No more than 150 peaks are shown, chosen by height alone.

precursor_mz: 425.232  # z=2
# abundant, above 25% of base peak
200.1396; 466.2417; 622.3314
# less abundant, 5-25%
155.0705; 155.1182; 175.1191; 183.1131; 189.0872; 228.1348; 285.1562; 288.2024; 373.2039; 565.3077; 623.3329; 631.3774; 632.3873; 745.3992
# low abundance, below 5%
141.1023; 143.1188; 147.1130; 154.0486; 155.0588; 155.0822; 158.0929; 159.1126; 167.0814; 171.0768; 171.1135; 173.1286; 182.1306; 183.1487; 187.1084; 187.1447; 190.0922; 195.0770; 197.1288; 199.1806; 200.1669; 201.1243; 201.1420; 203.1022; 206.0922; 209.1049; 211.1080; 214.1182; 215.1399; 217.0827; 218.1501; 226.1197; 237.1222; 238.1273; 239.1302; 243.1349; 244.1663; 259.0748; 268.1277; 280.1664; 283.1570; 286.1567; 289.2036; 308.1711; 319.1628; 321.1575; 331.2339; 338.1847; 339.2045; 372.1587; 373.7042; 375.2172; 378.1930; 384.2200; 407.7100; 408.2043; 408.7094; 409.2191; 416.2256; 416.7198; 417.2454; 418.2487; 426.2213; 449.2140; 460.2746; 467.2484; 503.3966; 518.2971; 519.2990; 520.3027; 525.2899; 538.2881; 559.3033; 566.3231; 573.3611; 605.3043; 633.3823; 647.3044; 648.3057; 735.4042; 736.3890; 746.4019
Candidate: NLGVGAYR
Probability: 99%
Cleavages seen: 6 of 7 | Precursor neutral mass: 848.449 Da | Termini: one end was not made by the enzyme | Order not shown by the fragments: N1-L2
Peak annotations: 143.1188 [int. LG-28]; 158.0929 [y1-17]; 171.1135 [int. LG]; 175.1191 [y1]; 200.1396 [a2]; 201.1420 [a2 13C]; 211.1080 [b2-17]; 214.1182 [int. GVG]; 228.1348 [b2]; 268.1277 [b3-17]; 283.1570 [y5^2+]; 285.1562 [b3]; 286.1567 [b3 13C]; 321.1575 [y2-17]; 338.1847 [y2]; 384.2200 [b4]; 409.2191 [y3]; 416.2256 [parent-18^2+]; 416.7198 [parent-17^2+]; 449.2140 [y4-17]; 466.2417 [y4]; 467.2484 [y4 13C]; 565.3077 [y5]; 605.3043 [y6-17]; 622.3314 [y6]; 623.3329 [y6 13C]

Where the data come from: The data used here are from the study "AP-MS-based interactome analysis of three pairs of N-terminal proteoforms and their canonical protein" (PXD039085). Sample: Homo sapiens. The sample: strain: HEK293T; material: cells (anti-FLAG pull-down from lysate); treatment: bait PAIP1-FLAG canonical (full-length). The protease used was trypsin. Run on Q Exactive HF, fragmented with HCD.